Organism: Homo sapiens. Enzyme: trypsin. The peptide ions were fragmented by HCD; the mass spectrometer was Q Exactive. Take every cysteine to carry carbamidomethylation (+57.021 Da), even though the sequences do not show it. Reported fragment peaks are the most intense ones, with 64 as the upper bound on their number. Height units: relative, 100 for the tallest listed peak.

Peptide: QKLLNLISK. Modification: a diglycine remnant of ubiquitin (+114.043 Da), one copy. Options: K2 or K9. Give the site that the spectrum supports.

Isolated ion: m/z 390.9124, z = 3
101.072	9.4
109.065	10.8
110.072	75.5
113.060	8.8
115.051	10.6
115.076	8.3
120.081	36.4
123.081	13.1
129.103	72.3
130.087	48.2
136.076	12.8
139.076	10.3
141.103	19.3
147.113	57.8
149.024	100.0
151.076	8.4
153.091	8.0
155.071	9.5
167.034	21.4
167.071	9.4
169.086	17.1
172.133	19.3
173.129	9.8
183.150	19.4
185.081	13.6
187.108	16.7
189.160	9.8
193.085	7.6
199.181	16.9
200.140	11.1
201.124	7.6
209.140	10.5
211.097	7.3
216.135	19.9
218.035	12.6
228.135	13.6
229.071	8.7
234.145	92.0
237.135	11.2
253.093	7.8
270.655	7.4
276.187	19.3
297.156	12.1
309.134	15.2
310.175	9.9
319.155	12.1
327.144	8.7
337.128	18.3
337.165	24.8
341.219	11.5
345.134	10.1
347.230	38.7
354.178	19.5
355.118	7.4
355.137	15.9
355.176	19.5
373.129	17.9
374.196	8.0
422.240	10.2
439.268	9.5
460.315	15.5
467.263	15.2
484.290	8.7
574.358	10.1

y(1) at 147.113, y(2) at 234.145 and y(3) at 347.230 can be explained by K2 but not by K9. K2 is the site: QK[+114.0429]LLNLISK.

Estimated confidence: 99%
Identified fragments:
  147.11 y(1)
  234.15 y(2)
  347.23 y(3)
  460.32 y(4)
  574.36 y(5)
  484.29 b(3)
  129.10 y(1)-18
  130.09 y(1)-17
  216.14 y(2)-18
  354.18 b(2)-17
  467.26 b(3)-17
  101.07 a(1)
  341.22 int. LLN